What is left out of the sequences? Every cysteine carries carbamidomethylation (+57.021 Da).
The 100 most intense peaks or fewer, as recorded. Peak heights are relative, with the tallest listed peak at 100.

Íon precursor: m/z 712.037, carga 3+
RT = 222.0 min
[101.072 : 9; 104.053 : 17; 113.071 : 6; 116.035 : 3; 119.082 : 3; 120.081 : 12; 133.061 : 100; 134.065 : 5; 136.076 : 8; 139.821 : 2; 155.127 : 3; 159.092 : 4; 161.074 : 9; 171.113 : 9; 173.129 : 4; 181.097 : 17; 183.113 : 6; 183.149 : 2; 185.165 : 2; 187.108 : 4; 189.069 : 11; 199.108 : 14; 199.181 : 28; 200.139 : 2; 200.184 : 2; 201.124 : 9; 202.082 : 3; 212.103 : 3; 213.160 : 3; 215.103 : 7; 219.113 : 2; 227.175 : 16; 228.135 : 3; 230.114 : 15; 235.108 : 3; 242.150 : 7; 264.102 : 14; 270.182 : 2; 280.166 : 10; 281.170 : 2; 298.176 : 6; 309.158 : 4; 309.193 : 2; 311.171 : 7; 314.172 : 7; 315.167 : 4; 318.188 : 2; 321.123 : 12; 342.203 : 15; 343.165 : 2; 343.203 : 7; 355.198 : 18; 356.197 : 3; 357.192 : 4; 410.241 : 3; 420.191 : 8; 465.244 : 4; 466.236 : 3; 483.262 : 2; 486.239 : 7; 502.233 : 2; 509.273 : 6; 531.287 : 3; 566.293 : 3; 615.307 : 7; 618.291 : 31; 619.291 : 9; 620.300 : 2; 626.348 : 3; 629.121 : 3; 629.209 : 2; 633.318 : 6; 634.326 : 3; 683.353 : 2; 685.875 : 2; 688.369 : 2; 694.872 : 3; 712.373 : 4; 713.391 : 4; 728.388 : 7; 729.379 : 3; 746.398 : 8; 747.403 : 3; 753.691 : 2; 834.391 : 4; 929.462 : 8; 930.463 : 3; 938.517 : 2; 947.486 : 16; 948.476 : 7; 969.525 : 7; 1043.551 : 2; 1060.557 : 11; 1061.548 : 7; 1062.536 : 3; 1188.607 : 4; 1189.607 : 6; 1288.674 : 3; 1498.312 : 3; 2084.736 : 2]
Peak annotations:
- 133.061: y1+
- 264.102: y2+
- 321.123: y3+
- 420.191: y4+
- 618.291: y6+
- 227.175: b2+
- 342.203: b3+
- 633.318: b6+
- 746.398: b7+
- 947.486: b9+
- 1060.557: b10+
- 1188.607: b11+
- 116.035: y1-NH3+
- 615.307: b6-H2O+
- 728.388: b7-H2O+
- 929.462: b9-H2O+
- 1043.551: b10-NH3+
- 199.181: a2+
- 161.074: GM-CO internal
- 171.113: PT-CO internal
- 173.129: SL-CO internal
- 181.097: PT-H2O internal
- 183.113: SL-H2O internal
- 189.069: GM internal
- 199.108: PT internal
- 200.139: NL-CO internal
- 201.124: SL internal
- 202.082: SN internal
- 212.103: TQ-H2O internal
- 228.135: NL internal
- 230.114: TQ internal
- 242.150: LQ internal
- 280.166: PTV-H2O internal
- 298.176: PTV internal
- 315.167: LSN internal
- 355.198: PTVG internal
- 486.239: PTVGM internal
- 101.072: immonium Q
- 104.053: immonium M
- 120.081: immonium F
- 134.065: y1+ 13C
- 200.184: a2+ 13C
- 281.170: PTV-H2O internal 13C
- 619.291: y6+ 13C
- 620.300: y6+ 13C2
- 634.326: b6+ 13C
- 747.403: b7+ 13C
- 930.463: b9-H2O+ 13C
Plausible peptides:
#1 LLDFGSLSNLQVTQPTVGMN: 0.99
PTMs: none
Formula: C93H152N24O31S
Monoisotopic mass: 2133.0776 Da
Matched intensity: 73%
Protein: Small ribosomal subunit protein eS17 (RPS17, P08708)
Residues: 108-127
Organism: Homo sapiens
Precursor neutral mass: 2133.089 Da

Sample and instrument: Biological source: Homo sapiens. Experimental condition: material: formalin-fixed paraffin-embedded tumor tissue; clinical group: diffuse large B-cell lymphoma; mixed: patient tumor and super-SILAC cell line standard; extract: tryptic peptides, strong anion exchange fractionation. Fragmentation technique: HCD.